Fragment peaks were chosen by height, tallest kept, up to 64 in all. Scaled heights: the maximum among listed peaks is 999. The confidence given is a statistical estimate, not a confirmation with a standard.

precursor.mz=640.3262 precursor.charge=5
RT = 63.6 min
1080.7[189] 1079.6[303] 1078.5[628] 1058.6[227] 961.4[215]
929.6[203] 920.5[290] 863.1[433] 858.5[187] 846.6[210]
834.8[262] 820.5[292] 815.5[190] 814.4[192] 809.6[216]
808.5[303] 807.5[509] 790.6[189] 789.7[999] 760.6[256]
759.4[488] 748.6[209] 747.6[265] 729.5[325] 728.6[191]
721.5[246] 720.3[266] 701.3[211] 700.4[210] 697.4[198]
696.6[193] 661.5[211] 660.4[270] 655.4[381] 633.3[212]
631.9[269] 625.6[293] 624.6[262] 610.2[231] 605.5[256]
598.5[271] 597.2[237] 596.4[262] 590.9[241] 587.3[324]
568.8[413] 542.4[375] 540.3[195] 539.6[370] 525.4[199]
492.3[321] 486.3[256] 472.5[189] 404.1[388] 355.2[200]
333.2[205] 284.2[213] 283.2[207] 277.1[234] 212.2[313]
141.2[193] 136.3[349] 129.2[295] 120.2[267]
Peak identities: 284.2 y2+ +HK | 355.2 y3+ +A | 492.3 y4+ +H | 605.5 y5+ +L | 807.5 y7+ +SD | 920.5 y8+ +L | 1078.5 y10+ +SA | 596.4 y11++ +L | 631.9 y12++ +A | 542.4 b5+ | 655.4 b6+ +L | 789.7 b15++ | 863.1 b16++ +M(ox) | 720.3 y6+ or y20+++ | 808.5 y7+ 13C
Best candidate: K(cam)VADALTNAVAHVDDM(ox)PNALSALSDLHAHK
Assignment confidence: uncertain, 60%
Other possibilities: KVAD(cam)ALTNAVAHVDDM(ox)PNALSALSDLHAHK (outside chance, 10%)
Measured neutral mass: 3196.595 Da

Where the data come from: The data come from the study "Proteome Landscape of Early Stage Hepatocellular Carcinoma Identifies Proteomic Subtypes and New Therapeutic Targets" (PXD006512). The analysed material came from Homo sapiens. The sample was digested using trypsin. These are HCD spectra acquired on Orbitrap Fusion. Fragment tolerance: 0.5 m/z.